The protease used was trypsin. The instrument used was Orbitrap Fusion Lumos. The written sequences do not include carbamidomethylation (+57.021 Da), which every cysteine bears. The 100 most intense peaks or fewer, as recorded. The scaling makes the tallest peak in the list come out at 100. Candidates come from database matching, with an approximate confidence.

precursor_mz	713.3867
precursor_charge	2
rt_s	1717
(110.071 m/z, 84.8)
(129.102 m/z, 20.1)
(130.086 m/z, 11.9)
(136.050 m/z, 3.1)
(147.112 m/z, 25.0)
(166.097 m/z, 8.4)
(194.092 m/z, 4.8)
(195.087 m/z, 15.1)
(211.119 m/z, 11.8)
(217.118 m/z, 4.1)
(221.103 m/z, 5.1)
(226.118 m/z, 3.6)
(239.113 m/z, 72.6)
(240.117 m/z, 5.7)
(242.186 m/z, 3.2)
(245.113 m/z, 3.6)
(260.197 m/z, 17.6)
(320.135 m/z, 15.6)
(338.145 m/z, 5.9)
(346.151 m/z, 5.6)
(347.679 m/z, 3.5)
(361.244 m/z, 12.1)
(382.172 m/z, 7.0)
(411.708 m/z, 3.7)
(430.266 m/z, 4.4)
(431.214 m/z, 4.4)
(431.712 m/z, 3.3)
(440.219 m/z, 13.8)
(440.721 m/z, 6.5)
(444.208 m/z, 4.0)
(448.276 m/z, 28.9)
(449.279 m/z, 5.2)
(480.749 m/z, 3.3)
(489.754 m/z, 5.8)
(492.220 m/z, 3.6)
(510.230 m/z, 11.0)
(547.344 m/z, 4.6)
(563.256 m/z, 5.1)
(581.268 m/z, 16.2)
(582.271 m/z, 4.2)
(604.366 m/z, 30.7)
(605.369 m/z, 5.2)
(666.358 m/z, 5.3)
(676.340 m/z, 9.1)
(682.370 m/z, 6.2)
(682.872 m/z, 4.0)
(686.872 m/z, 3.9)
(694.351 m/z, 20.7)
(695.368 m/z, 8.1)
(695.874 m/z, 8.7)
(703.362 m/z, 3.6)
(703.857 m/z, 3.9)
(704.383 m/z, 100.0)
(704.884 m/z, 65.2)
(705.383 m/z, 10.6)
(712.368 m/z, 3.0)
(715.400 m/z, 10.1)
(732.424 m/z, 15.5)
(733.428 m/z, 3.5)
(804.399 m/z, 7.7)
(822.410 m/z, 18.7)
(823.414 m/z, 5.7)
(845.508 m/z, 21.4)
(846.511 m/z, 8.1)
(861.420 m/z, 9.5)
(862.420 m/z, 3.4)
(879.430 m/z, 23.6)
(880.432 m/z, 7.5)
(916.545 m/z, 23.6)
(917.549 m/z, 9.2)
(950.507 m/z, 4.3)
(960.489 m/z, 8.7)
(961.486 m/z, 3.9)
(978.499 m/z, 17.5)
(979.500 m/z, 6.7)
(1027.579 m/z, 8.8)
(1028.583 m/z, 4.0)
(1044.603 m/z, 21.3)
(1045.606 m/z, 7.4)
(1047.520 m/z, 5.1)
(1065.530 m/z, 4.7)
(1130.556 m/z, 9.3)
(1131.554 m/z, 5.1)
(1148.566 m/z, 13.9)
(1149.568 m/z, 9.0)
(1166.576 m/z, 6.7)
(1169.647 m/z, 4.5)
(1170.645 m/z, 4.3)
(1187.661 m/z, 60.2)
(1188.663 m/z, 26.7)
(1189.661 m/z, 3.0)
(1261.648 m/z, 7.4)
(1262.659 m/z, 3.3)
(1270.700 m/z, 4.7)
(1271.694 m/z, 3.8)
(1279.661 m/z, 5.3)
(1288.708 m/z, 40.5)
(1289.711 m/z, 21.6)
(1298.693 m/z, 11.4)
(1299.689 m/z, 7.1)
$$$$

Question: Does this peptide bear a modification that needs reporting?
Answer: Yes. Modification(s): methylation on E3.

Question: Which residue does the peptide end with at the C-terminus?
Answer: Lysine, written K.

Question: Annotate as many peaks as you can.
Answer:
y1: 147.112
y2: 260.197
y3: 361.244
y4: 448.276
y5: 547.344
y6: 604.366
y7: 732.424
y8: 845.508
y9: 916.545
y10: 1044.603
y11: 1187.661
y12: 1288.708
b2: 239.113
b3: 382.172
b4: 510.230
b5: 581.268
b6: 694.351
b6++: 347.679
b7: 822.410
b7++: 411.708
b8: 879.430
b8++: 440.219
b9: 978.499
b9++: 489.754
b10: 1065.530
b11: 1166.576
b12: 1279.661
y1-H2O: 129.102
y1-NH3: 130.086
y2-H2O: 242.186
y4-H2O: 430.266
y7-NH3: 715.400
y10-NH3: 1027.579
y11-H2O: 1169.647
y12-H2O: 1270.700
b2-H2O: 221.103
b4-H2O: 492.220
b5-H2O: 563.256
b6-H2O: 676.340
b7-H2O: 804.399
b8-H2O: 861.420
b8-H2O++: 431.214
b9-H2O: 960.489
b9-H2O++: 480.749
b10-H2O: 1047.520
b11-H2O: 1148.566
b12-H2O: 1261.648
a2: 211.119
a6: 666.358
a9: 950.507
parent-H2O++: 704.383
int. TE(+14.02)-CO: 217.118
int. TE(+14.02): 245.113
int. TE(+14.02)QA: 444.208
immonium H: 110.071
b2 M+1: 240.117
b8-H2O++ M+1: 431.712
b8++ M+1: 440.721
y4 M+1: 449.279
b5 M+1: 582.271
y6 M+1: 605.369
parent-H2O++ M+1: 704.884
parent-H2O++ M+2: 705.383
y7 M+1: 733.428
b7 M+1: 823.414
y8 M+1: 846.511
b8-H2O M+1: 862.420
b8 M+1: 880.432
y9 M+1: 917.549
b9-H2O M+1: 961.486
b9 M+1: 979.500
y10-NH3 M+1: 1028.583
y10 M+1: 1045.606
b11-H2O M+1: 1149.568
y11-H2O M+1: 1170.645
y11 M+1: 1188.663
y11 M+2: 1189.661
b12-H2O M+1: 1262.659
y12-H2O M+1: 1271.694
y12 M+1: 1289.711

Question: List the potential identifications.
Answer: {"HTE(+14.02)QALQGVSTLK": 0.90}